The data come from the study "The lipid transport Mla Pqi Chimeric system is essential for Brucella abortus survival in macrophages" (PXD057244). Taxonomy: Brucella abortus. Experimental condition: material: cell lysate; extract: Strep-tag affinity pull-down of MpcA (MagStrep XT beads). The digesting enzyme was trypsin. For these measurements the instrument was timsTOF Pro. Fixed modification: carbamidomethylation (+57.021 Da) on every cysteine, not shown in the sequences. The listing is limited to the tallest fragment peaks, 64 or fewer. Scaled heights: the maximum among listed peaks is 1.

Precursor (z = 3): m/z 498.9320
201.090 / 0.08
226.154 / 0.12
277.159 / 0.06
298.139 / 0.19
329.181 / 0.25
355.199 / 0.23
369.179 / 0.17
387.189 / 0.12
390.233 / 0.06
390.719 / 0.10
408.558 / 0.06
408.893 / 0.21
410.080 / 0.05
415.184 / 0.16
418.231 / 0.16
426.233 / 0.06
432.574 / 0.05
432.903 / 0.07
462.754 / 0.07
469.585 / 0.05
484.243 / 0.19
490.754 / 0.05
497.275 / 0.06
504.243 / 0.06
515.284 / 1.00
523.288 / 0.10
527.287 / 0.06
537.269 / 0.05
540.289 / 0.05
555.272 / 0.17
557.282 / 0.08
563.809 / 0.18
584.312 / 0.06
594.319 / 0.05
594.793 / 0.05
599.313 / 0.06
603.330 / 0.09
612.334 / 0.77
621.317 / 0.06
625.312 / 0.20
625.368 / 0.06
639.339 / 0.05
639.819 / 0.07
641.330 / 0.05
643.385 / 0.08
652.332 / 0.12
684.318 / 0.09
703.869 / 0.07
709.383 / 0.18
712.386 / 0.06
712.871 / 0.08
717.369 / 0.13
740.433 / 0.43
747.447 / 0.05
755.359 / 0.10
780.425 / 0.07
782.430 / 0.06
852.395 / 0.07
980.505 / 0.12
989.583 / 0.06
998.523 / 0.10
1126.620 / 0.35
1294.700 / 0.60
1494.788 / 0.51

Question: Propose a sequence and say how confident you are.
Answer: AEAPKEEPKPAEAK
Match probability: 99%

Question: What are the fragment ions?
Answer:
201.090: b2
226.154: internal PK
298.139: internal EAP
329.181: y3-H2O
355.199: internal PKE
369.179: b4
387.189: internal KEE
408.558: y11+++
418.231: y4
426.233: y8-H2O++
484.243: internal PKEE
490.754: b9++
497.275: b5
515.284: y5
523.288: internal PKPAE
563.809: y10++
603.330: y11-H2O++
612.334: y11++
625.368: y6-H2O
639.339: y12-NH3++
643.385: y6
703.869: y13-NH3++
712.386: y13++
740.433: y7
755.359: b7
980.505: b9
998.523: y9
1126.620: y10
1294.700: y12
1494.788: precursor